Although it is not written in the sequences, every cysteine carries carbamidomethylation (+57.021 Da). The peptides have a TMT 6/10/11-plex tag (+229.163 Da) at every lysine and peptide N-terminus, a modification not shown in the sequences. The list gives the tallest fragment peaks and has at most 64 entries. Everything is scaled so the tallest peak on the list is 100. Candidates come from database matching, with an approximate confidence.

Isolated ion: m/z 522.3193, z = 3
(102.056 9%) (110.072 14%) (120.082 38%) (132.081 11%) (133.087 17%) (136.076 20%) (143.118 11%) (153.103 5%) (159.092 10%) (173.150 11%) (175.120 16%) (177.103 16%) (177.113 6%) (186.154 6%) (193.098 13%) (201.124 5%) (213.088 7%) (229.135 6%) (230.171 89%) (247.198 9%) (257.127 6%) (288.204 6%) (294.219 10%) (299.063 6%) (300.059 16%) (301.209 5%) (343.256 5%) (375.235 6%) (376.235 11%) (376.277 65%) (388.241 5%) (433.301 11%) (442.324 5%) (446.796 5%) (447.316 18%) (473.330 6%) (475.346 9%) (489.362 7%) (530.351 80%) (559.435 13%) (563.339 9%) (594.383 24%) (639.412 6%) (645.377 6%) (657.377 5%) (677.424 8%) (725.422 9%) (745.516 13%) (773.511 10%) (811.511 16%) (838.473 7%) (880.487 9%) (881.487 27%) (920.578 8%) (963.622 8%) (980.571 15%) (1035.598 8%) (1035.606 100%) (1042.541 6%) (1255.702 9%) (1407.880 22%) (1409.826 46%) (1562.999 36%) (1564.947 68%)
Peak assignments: 376.277 [y1 +K], 433.301 [y2 +G], 530.351 [y3 +P], 645.377 [y4 +D], 294.219 [b1 2+ +K], 773.511 [b2 +W], 920.578 [b3 +F], 1035.606 [b4 +D], 559.435 [a1], 745.516 [a2], 1564.947 [p], 120.082 [immonium F], 159.092 [immonium W], 230.171 [tag ion]
Putative peptide: KWFDPGK (firm)
Modifications: only the fixed ones; Monoisotopic mass: 1563.9382 Da; Precursor error: -1.3 ppm; Bond coverage: 6 of 6; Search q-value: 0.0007; Organism: Cupriavidus necator; Observed mass: 1563.936 Da; Order not fixed by the main ion series: none

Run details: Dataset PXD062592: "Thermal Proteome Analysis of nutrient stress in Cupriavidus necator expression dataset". In terms of species, the sample is from Cupriavidus necator H16. Sample conditions: strain: H16; material: cells. The proteins had been digested by trypsin. Tandem mass spectra were obtained on Q Exactive. Processing: isotope clusters collapsed and converted to charge 1; other peaks left as measured.